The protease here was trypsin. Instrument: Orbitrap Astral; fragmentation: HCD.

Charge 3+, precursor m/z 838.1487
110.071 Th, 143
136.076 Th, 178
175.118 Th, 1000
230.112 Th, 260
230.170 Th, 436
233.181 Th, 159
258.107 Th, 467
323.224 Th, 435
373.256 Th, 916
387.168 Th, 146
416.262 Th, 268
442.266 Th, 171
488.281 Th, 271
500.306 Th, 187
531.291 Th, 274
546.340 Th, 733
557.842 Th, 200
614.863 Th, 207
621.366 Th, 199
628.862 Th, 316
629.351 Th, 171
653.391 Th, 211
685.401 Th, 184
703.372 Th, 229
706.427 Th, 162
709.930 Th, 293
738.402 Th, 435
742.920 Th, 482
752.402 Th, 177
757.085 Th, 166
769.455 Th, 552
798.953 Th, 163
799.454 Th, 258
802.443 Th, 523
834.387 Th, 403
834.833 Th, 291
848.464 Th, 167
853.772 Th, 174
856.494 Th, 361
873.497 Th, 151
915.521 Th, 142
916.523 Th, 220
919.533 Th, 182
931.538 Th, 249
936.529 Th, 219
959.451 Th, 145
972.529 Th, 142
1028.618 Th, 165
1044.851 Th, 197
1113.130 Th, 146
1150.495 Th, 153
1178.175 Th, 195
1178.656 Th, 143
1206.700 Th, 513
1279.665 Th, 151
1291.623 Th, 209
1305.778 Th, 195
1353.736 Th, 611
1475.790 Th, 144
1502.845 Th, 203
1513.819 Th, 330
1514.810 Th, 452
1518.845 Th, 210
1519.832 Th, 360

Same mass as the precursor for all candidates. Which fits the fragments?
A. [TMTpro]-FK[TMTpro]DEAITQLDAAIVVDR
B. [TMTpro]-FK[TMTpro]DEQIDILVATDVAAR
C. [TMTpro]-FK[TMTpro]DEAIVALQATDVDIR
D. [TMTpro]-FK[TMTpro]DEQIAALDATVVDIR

Option: B; peptide: [TMTpro]-FK[TMTpro]DEQIDILVATDVAAR. The counts of b and y ions that match are 4 for A, 13 for B, 5 for C and 6 for D.

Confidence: 99%
Peak annotations:
ion	m/z
y(1)	175.12
y(8)	802.44
b(7)(2+)	742.92
y(14) 13C	1514.81
y(14)	1513.82
b(5)(2+)	628.86
y(5)	531.29
y(4)	416.26
b(8)(2+)	799.45
y(7)	703.37
b(3)(2+)	500.31
b(6)(2+)	685.40
y(10)	1028.62
y(9)	915.52